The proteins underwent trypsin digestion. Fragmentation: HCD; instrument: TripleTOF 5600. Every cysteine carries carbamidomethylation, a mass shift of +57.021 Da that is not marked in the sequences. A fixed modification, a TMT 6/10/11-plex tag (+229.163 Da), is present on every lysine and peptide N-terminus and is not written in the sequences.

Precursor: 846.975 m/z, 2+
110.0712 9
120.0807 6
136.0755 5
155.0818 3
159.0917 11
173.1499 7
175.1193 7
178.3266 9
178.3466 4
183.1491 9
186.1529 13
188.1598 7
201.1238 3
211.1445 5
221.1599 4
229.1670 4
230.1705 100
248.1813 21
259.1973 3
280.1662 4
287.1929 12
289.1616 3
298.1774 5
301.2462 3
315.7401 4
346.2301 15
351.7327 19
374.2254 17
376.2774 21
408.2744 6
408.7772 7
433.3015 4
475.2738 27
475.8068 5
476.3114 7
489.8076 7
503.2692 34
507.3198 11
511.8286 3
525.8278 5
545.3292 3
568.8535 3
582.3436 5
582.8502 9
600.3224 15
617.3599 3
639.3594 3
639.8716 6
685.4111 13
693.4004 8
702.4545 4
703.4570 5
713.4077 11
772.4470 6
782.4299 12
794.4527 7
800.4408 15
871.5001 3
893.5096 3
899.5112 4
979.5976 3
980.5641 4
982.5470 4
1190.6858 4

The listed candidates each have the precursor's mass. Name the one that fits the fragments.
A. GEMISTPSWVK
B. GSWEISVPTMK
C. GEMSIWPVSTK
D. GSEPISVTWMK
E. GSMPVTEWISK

Candidate D. How many b and y ions does each candidate match? 3 for A, 4 for B, 3 for C, 13 for D and 3 for E.

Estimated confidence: secure, 99%
Peak assignments:
- W immonium, 159.0917
- cleaved tag, 230.1705
- a1, 259.1973
- internal PIS-H2O, 280.1662
- b1, 287.1929
- internal PIS, 298.1774
- a2, 346.2301
- b2, 374.2254
- y1, 376.2774
- a3, 475.2738
- b3, 503.2692
- y2, 507.3198
- b4, 600.3224
- a5, 685.4111
- y3, 693.4004
- b5, 713.4077
- a6, 772.4470
- b6-H2O, 782.4299
- y4, 794.4527
- b6, 800.4408
- y5, 893.5096
- b7, 899.5112
- b8-H2O, 982.5470
- y8, 1190.6858